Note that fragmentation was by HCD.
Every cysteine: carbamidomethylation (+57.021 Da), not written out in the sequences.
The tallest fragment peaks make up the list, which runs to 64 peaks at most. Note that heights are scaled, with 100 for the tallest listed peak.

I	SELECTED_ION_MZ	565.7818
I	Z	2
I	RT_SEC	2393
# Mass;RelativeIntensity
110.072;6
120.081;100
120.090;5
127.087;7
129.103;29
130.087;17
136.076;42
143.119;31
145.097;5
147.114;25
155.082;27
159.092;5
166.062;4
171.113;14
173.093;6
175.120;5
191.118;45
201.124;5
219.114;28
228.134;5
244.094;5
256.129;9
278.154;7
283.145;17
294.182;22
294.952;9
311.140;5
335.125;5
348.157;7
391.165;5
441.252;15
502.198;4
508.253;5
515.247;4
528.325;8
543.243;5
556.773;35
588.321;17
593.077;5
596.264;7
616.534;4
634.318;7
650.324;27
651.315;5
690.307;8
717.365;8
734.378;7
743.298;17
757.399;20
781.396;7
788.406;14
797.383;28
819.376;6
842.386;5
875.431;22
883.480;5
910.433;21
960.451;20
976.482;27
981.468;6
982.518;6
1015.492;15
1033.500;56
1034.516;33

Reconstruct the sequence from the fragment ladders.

Precursor record: m/z 565.7818 | charge 2+ | neutral mass 1129.549 Da.

y ladder (C-terminus first), start = water + proton (19.018):
y1 147.114: +128.096 = K
y2 294.182: +147.068 = F
y3 441.252: +147.070 = F
y4 588.321: +147.069 = F
y5 717.365: +129.044 = E
y6 788.406: +71.041 = A
y7 875.431: +87.025 = S
y8 976.482: +101.051 = T
y9 1033.500: +57.018 = G
From the end of the y ladder to the whole peptide (MH+): 97.06 = P

b ions read from the N-terminal end; the starting point is a proton (1.007):
b2 155.082: +154.075 = a gap (could be G + P, in either order)
b3 256.129: +101.047 = T
b 543.243: +287.114 = a gap (could be T + W, in either order)
b 690.307: +147.064 = F
Step from the last b ion to MH+ less water: 422.24 = a gap (residues unknown)

Matched to PGTSAEFFFK, 1129.544 Da calc.

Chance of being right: 99%
Ion assignments:
mz,ion
147.114,y1 +K
294.182,y2 +F
441.252,y3 +F
588.321,y4 +F
717.365,y5 +E
788.406,y6 +A
875.431,y7 +S
976.482,y8 +T
1033.500,y9 +G
155.082,b2 +PG
256.129,b3 +T
543.243,b6 +SAE
690.307,b7 +F
129.103,y1-H2O
130.087,y1-NH3
1015.492,y9-H2O
508.253,y9-H2O²⁺
819.376,b8-H2O
127.087,a2
228.134,a3
515.247,a6
556.773,precursor-H2O²⁺
348.157,int(AEF)
120.081,immonium F